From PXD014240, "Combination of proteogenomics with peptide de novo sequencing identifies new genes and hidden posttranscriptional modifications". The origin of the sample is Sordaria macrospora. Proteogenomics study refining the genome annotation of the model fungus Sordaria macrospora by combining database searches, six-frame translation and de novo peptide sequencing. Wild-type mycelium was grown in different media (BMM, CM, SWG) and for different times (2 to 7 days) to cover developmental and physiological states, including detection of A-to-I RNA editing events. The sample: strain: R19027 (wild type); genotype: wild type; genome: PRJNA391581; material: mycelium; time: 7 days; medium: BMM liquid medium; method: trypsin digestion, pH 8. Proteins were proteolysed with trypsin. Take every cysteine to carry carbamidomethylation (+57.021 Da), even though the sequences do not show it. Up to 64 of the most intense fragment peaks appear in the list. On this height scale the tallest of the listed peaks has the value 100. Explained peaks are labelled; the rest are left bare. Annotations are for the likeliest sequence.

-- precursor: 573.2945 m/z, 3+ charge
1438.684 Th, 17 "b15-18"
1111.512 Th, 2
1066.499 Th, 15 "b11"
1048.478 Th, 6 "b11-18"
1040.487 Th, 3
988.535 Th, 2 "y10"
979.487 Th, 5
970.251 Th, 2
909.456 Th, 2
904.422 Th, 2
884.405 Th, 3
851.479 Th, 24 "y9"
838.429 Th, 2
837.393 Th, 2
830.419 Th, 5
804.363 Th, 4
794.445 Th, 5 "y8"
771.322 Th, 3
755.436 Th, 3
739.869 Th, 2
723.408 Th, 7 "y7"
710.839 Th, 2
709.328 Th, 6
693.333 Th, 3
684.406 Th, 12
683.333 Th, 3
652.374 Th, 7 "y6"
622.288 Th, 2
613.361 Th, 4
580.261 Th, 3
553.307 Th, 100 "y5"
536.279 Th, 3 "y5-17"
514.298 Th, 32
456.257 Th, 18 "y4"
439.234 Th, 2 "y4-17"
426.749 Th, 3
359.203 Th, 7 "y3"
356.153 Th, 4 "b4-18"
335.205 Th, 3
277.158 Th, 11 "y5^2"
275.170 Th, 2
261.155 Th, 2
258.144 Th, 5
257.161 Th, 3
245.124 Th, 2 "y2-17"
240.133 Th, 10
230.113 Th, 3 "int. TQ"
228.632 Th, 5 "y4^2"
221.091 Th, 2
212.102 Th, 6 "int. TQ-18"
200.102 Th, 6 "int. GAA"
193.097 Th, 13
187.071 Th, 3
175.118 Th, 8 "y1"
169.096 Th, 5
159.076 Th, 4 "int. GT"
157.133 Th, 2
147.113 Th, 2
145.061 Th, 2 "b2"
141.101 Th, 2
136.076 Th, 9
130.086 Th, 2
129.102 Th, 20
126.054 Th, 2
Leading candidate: SGTQIDQHGAAVPPPSR
Reliability: confident
Modifications: none | Calculated monoisotopic mass: 1716.8543 Da | Error: +4.3 ppm | Bonds covered: 10 of 16 | Protein match: Exocyst complex component Sec3 PIP2-binding N-terminal domain-containing protein (SMACR_00690, A0A8S8ZXZ4) | Protein positions: 196-212 | Observed mass: 1716.862 Da